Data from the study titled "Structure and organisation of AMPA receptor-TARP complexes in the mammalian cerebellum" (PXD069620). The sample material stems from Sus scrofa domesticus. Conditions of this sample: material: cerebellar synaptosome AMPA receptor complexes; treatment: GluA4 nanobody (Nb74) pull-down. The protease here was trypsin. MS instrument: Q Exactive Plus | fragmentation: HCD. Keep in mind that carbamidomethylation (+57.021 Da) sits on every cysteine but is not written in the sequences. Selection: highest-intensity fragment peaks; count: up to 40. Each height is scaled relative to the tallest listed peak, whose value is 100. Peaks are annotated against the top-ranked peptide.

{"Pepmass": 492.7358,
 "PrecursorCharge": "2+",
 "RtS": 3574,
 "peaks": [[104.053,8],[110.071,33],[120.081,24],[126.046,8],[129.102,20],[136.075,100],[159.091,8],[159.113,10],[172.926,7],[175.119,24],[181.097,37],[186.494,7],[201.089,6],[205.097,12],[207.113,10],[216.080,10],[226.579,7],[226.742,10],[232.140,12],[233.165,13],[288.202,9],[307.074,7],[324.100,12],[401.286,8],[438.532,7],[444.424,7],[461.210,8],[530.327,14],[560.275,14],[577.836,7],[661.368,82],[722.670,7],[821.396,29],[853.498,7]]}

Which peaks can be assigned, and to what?
y1 +R (175.119); y2 +L (288.202); y3 +L (401.286); y4 +E (530.327); y5 +M (661.368); y6 +C (821.396); b2 +YC (324.100); immonium M (104.053); immonium Y (136.075)

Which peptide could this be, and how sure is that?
{"YCMELLR": 0.99}

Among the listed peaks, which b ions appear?
b2.

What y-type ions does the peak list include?
y1, y2, y3, y4, y5 and y6.

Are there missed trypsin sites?
There are none.

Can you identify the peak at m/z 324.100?
Ion b2 is the peak at m/z 324.100: the first 2 residues (YC), charge 1+.